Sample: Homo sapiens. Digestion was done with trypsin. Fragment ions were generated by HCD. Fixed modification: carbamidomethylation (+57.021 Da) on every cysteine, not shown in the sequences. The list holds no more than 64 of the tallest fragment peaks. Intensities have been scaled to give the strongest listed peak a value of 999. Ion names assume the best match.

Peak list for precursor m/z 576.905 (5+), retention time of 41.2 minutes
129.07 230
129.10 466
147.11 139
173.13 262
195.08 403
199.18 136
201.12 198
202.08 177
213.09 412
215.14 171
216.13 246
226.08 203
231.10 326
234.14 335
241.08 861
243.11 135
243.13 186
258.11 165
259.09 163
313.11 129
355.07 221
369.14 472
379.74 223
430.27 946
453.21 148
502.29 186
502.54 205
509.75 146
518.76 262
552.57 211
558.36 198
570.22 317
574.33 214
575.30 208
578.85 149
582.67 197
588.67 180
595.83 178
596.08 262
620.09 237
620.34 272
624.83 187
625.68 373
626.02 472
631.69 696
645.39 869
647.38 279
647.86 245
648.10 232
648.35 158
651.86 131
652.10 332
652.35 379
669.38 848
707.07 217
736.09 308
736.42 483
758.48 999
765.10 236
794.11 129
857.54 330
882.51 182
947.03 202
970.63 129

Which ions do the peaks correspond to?
147.11 -> y1 +K; 234.14 -> y2 +S; 430.27 -> y4 +PV; 558.36 -> y5 +K; 645.39 -> y6 +S; 758.48 -> y7 +I; 379.74 -> y7²⁺; 857.54 -> y8 +V; 970.63 -> y9 +L; 578.85 -> y11²⁺ +AD; 647.38 -> y12²⁺ +H; 882.51 -> y16²⁺; 588.67 -> y16³⁺; 947.03 -> y17²⁺ +E; 631.69 -> y17³⁺; 669.38 -> y18³⁺ +L; 707.07 -> y19³⁺ +L; 736.09 -> y20³⁺ +S; 765.10 -> y21³⁺ +S; 794.11 -> y22³⁺ +S; 259.09 -> b2 +EE; 129.10 -> y1-H2O; 216.13 -> y2-H2O; 241.08 -> b2-H2O; 369.14 -> b3-H2O; 570.22 -> b5-H2O; 231.10 -> a2; 173.13 -> int. SL-CO; 201.12 -> int. SL; 202.08 -> int. NS; 215.14 -> int. LE-CO; 243.11 -> int. QN; 243.13 -> int. LE; 258.11 -> int. EQ; 736.42 -> y20³⁺ iso1

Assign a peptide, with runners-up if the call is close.
EEQNSSSLLEENKVHADLVISKPVSK (0.99)

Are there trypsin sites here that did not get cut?
Number missed: 1, directly after K13.

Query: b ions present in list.
b2.

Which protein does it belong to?
AT-rich interactive domain-containing protein 4B (ARID4B, Q4LE39), residues 752 to 777.

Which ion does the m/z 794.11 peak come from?
mz=794.11; ion=y22³⁺; description=the last 22 residues (SSSLLEENKVHADLVISKPVSK), charge 3+